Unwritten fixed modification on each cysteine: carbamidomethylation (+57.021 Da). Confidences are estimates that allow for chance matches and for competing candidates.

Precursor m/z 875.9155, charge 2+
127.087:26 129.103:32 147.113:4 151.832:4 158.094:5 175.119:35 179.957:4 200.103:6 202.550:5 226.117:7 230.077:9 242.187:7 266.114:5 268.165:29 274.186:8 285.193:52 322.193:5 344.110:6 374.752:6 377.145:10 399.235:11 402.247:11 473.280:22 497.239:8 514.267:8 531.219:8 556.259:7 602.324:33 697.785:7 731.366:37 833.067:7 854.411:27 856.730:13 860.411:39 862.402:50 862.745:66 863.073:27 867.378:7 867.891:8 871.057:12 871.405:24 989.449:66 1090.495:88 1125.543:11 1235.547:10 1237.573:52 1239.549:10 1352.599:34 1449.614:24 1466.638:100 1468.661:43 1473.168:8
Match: (+43.01)-IKNDFTEEEEAQVR
Confidence: 99%
PTMs: carbamylation on the N-terminus; Elemental formula: C73H115N21O29; Monoisotopic mass: 1749.8170 Da; Precursor mass error: -0.3 ppm; Explained intensity: 63%; Organism: Homo sapiens; Order not shown by the fragments: I1-K2
Assigned peaks: 129.103 a_1+, 158.094 y_1-NH3+, 175.119 y_1+, 200.103 internal-AQ, 230.077 internal-ND, 268.165 b_2-NH3+, 274.186 y_2+, 285.193 b_2+, 377.145 internal-NDF, 399.235 b_3+, 402.247 y_3+, 473.280 y_4+, 497.239 b_4-NH3+, 514.267 b_4+, 602.324 y_5+, 731.366 y_6+, 860.411 y_7+, 989.449 y_8+, 1090.495 y_9+, 1237.573 y_10+, 1352.599 y_11+, 1449.614 y_12-NH3+, 1466.638 y_12+

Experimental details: The sample was prepared from Homo sapiens. Sample details: strain: LoVo. Acquired with HCD fragmentation.